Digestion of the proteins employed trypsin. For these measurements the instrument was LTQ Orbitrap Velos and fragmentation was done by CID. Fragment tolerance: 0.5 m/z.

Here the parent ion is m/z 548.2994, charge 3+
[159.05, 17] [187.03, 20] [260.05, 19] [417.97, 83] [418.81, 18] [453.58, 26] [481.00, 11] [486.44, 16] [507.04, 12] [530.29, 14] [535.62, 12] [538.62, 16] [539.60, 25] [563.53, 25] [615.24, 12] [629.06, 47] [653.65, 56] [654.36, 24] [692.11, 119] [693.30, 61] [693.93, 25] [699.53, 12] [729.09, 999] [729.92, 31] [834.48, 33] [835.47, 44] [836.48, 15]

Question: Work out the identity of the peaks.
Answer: 729.09 (y13 2+), 629.06 (y11 2+), 563.53 (y10 2+), 187.03 (b2)

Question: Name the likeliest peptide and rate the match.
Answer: SVAEMIVVDRPAVEK, probability 99%